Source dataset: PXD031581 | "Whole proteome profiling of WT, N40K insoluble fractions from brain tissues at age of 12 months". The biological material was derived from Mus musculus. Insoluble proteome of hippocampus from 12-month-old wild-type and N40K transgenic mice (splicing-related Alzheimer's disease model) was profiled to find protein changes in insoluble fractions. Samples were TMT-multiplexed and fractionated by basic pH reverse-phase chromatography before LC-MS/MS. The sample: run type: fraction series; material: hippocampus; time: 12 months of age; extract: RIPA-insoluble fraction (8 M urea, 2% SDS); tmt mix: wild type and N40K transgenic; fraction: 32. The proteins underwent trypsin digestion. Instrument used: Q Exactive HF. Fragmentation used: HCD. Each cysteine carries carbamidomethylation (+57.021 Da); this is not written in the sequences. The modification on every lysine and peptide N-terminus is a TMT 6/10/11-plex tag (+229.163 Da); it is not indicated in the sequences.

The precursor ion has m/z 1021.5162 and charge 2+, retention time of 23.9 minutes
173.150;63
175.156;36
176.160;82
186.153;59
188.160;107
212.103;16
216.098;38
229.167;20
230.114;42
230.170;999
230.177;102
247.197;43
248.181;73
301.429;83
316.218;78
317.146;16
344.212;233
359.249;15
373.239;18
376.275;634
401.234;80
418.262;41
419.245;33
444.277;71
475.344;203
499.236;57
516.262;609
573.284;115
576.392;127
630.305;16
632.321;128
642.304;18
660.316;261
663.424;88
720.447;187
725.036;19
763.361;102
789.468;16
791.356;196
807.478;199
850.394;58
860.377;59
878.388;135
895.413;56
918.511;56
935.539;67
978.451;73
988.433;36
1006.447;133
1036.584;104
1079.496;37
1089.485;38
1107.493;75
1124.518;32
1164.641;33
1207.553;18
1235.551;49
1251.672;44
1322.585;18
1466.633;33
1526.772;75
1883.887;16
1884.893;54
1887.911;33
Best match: NGDGSMSQTQSGSTVK - confident, 99%
Modifications: only the fixed ones; Elemental formula: C76[13C]8H142N22[15N]2O32S; Theoretical neutral mass: 2041.0152 Da; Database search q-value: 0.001; From protein: Protease 1 (P15636); Protein positions: 296-311; Organism: Achromobacter lyticus; Neutral mass: 2041.018 Da
Peak assignments:
m/z 376.28: y_1
m/z 475.34: y_2
m/z 576.39: y_3
m/z 663.42: y_4
m/z 720.45: y_5
m/z 807.48: y_6
m/z 935.54: y_7
m/z 1036.58: y_8
m/z 1164.64: y_9
m/z 1251.67: y_10
m/z 1526.77: y_13
m/z 344.21: b_1
m/z 401.23: b_2
m/z 516.26: b_3
m/z 573.28: b_4
m/z 660.32: b_5
m/z 791.36: b_6
m/z 878.39: b_7
m/z 1006.45: b_8
m/z 1107.49: b_9
m/z 1235.55: b_10
m/z 1322.59: b_11
m/z 1466.63: b_13
m/z 359.25: y_1-NH3
m/z 789.47: y_6-H2O
m/z 918.51: y_7-NH3
m/z 499.24: b_3-NH3
m/z 642.30: b_5-H2O
m/z 860.38: b_7-H2O
m/z 988.43: b_8-H2O
m/z 1089.49: b_9-H2O
m/z 316.22: a_1
m/z 373.24: a_2
m/z 632.32: a_5
m/z 763.36: a_6
m/z 850.39: a_7
m/z 978.45: a_8
m/z 1079.50: a_9
m/z 1207.55: a_10
m/z 212.10: internal QT-H2O
m/z 216.10: internal SQ
m/z 230.11: internal QT
m/z 317.15: internal SQT
m/z 230.17: cleaved tag